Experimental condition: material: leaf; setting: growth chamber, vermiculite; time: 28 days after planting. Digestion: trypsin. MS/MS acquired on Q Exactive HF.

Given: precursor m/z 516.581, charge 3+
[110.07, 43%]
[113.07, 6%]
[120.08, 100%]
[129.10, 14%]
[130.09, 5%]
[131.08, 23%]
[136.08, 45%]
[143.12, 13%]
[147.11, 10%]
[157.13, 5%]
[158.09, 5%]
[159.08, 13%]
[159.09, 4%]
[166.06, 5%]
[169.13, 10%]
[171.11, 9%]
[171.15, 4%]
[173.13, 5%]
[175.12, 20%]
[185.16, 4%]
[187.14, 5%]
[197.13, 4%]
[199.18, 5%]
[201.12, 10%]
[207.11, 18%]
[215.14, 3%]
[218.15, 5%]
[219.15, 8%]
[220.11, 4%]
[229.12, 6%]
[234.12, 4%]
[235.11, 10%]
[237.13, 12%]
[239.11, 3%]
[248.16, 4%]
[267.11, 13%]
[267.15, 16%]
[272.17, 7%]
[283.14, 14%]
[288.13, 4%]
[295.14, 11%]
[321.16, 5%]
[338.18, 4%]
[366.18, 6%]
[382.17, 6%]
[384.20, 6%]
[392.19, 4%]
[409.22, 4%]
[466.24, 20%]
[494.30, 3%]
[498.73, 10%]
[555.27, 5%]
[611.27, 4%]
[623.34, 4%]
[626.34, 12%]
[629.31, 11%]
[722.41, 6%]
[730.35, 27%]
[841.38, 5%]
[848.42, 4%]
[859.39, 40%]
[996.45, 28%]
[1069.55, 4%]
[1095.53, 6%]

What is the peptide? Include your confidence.
ASFFVHETYGAYR (0.99)

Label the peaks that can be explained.
* 110.07 = imm(H)
* 120.08 = imm(F)
* 131.08 = a2
* 136.08 = imm(Y)
* 158.09 = y1-NH3
* 159.08 = b2
* 175.12 = y1
* 207.11 = int SF-CO
* 235.11 = int SF
* 237.13 = int VH
* 239.11 = int HE-CO
* 267.11 = int HE
* 267.15 = int FF-CO
* 288.13 = b3-H2O
* 295.14 = int FF
* 321.16 = y2-NH3
* 338.18 = y2
* 366.18 = int VHE
* 382.17 = int SFF
* 384.20 = int FVH
* 466.24 = y4
* 498.73 = y8^2
* 629.31 = y5
* 730.35 = y6
* 841.38 = y7-H2O
* 859.39 = y7
* 996.45 = y8
* 1095.53 = y9

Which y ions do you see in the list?
y1, y2, y4, y5, y6, y7, y8 and y9.

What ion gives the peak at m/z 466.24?
m/z 466.24: y4, the last 4 residues (GAYR), charge 1+.

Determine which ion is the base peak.
The peak at m/z 120.08 is the ion imm(F), which here means the immonium ion of phenylalanine.

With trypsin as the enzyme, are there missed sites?
The peptide contains none.